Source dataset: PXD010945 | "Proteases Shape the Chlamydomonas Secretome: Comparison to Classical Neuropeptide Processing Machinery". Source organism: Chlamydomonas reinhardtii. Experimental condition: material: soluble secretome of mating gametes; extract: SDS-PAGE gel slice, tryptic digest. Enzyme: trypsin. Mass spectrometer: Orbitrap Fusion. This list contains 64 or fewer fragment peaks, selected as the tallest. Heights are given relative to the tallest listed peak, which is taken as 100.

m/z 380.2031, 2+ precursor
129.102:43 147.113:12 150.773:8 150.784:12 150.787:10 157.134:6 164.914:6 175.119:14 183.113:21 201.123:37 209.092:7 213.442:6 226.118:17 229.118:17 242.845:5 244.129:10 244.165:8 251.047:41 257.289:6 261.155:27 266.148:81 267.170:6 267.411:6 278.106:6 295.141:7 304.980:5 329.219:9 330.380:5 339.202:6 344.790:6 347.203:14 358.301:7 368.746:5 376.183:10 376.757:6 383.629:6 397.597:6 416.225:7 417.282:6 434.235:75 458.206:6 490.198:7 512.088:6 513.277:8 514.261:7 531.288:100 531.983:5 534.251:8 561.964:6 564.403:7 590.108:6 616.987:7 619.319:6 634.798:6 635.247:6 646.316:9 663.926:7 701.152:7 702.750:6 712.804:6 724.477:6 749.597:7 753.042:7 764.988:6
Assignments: {"y(1) +R": 175.12, "y(3) +TA": 347.20, "y(4) +S": 434.24, "y(5) +P": 531.29, "y(5)++": 266.15, "y(6) +D": 646.32, "b(2) +LD": 229.12, "y(4)-H2O": 416.23, "y(5)-H2O": 513.28, "y(5)-NH3": 514.26, "a(2)": 201.12}
Best match: LDPSTAR
Confidence: 99%
Elemental formula: C31H54N10O12 | Calculated monoisotopic mass: 758.3923 Da | Intensity explained: 44% | Bonds covered: 5 of 6 | Protein: Acid phosphatase (CHLRE_01g002050v5, A0A2K3E4V9) | Position in protein: 182-188 | Protein's organism: Chlamydomonas reinhardtii | Neutral mass: 758.392 Da | Order not shown by the fragments: T5-A6